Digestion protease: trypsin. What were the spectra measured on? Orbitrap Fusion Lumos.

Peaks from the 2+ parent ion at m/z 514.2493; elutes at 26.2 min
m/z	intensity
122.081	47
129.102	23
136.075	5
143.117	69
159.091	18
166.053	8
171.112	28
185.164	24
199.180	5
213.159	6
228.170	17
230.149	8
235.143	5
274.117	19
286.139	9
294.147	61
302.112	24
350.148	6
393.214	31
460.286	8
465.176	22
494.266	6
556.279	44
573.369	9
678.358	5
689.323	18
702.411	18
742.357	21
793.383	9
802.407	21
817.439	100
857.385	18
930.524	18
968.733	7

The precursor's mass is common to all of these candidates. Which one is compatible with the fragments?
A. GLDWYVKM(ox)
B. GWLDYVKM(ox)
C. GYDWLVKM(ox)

The answer is GLDWYVKM(ox), option A.

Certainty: 0.99
Assignments:
ion	m/z
Imm-Y	136.08
a(2)	143.12
Imm-W	159.09
y(1)	166.05
b(2)	171.11
internal VK	228.17
y(2)-CH4SO	230.15
internal DW-CO	274.12
b(3)	286.14
y(2)	294.15
internal DW	302.11
internal WY	350.15
y(3)	393.21
internal DWY	465.18
y(4)	556.28
y(5)-CH4SO	678.36
y(5)	742.36
y(6)-CH4SO	793.38
y(6)	857.39